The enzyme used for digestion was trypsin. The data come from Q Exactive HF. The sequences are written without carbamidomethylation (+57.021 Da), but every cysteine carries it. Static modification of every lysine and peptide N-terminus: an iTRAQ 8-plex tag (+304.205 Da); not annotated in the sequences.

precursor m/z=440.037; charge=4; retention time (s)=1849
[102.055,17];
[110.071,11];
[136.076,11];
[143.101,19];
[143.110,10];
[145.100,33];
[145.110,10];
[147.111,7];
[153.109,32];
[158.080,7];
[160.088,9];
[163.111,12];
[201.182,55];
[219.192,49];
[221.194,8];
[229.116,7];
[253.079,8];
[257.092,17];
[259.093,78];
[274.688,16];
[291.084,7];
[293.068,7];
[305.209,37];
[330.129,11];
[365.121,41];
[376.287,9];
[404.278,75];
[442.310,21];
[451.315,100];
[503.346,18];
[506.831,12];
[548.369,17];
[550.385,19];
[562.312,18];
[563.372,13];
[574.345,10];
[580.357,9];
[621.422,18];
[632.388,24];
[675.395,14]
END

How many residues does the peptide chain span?
Its length is 7 residues.

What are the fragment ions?
451.315 → y1
442.310 → y2^2+
506.831 → y3^2+
563.372 → y4^2+
404.278 → b1
503.346 → b2
632.388 → b3
376.287 → a1
102.055 → immonium E
305.209 → intact tag

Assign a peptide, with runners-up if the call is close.
VVELEKK
Assignment confidence: 99%

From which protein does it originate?
Putative myosin heavy chain, non-muscle-like (C7M84_023302, A0A3R7MQU7), residues 972 to 978 (not unique: other genes encoding it, 2).